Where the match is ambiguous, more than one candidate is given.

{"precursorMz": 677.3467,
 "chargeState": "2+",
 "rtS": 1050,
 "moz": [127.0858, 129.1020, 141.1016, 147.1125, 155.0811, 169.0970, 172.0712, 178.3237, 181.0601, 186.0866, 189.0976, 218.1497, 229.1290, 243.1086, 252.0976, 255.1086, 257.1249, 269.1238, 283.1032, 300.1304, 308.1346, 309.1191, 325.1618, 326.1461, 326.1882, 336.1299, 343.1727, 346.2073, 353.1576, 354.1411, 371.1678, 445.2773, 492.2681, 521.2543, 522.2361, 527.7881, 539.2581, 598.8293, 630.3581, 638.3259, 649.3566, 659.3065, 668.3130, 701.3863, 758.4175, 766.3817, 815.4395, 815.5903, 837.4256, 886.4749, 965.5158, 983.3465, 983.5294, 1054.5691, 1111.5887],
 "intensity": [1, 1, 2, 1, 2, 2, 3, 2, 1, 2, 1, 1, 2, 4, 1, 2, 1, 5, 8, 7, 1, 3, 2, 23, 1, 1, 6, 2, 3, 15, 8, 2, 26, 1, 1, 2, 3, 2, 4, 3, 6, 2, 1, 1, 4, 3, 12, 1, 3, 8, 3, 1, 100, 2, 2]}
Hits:
1) GANGAPAGGAGQVQAK - 99%
PTMs: none | Error: -0.6 ppm | Explained intensity: 75% | Bonds covered: 11 of 15 | Measured neutral mass: 1352.679 Da
Ions assigned: 129.1020 y1-H2O | 141.1016 int(AP-CO) | 147.1125 y1 | 169.0970 int(AP) | 172.0712 int(NG) | 186.0866 int(AN) | 218.1497 y2 | 243.1086 b3 | 257.1249 int(AGQ) | 283.1032 b4-NH3 | 300.1304 b4 | 343.1727 a5 | 346.2073 y3 | 353.1576 b5-H2O | 354.1411 b5-NH3 | 371.1678 b5 | 445.2773 y4 | 492.2681 y11^2 | 522.2361 b7-NH3 | 527.7881 y12^2 | 539.2581 b7 | 630.3581 y6 | 758.4175 y8 | 815.4395 y9 | 886.4749 y10 | 983.5294 y11 | 1054.5691 y12 | 1111.5887 y13

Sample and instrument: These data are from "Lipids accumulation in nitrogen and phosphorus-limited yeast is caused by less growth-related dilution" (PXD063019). The study covers Yarrowia lipolytica and Rhodotorula toruloides. Experimental condition: strain: IFO0880; material: cells; method: label-free data-dependent acquisition, Orbitrap Fusion Lumos. The protease here was trypsin. Precursor fragmentation: HCD.